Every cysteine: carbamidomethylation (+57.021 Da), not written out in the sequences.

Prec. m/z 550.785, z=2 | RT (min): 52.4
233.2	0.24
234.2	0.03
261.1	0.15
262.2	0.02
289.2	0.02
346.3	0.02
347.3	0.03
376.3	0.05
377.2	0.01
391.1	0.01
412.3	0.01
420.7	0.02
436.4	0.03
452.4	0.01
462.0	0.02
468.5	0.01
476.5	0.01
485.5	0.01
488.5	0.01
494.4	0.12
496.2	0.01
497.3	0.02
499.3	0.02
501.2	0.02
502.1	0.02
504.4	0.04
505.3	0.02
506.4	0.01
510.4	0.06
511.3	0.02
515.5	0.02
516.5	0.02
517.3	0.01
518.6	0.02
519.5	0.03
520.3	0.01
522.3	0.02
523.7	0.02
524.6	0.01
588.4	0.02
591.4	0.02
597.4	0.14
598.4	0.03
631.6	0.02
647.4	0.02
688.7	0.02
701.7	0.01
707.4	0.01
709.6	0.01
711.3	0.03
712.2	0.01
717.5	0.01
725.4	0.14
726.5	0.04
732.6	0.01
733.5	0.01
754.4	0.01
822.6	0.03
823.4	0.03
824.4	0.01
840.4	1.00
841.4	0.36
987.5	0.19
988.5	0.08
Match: IFDQSYTVK
Match confidence: 99%
Modifications: none | Elemental formula: C51H77N11O16 | Calculated monoisotopic mass: 1099.5550 Da | Share of listed intensity explained: 77% | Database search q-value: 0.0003 | Source protein: DNA methylase N-4/N-6 domain-containing protein (mhp400, Q600Q5) | Position in protein: 227-235 | Neutral mass: 1099.555 Da | Residues whose order the peaks leave open: T7-K9
Peak identities: 347.3 is y3+ | 510.4 is y4+ | 597.4 is y5+ | 725.4 is y6+ | 840.4 is y7+ | 987.5 is y8+ | 494.4 is y8++ | 261.1 is b2+ | 376.3 is b3+ | 504.4 is b4+ | 822.6 is y7-H2O+ | 233.2 is a2+ | 377.2 is b3+ iso1 | 511.3 is y4+ iso1 | 598.4 is y5+ iso1 | 726.5 is y6+ iso1 | 841.4 is y7+ iso1 | 988.5 is y8+ iso1

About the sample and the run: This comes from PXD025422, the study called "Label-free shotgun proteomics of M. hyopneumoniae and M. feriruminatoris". Species listed for the study: Mesomycoplasma hyopneumoniae 232 and Mycoplasma feriruminatoris. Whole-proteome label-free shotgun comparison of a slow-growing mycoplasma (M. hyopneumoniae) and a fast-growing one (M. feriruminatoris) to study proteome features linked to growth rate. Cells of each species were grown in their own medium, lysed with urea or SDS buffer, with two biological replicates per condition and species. Experimental condition: strain: 232; material: cells; medium: Hayflick medium without glucose with 0.5% sodium pyruvate; time: 48 h growth. Proteins were proteolysed with trypsin. Instrument used: LTQ Orbitrap Velos. Fragmentation used: CID. Fragment masses are of low resolution, good to about 0.5 m/z.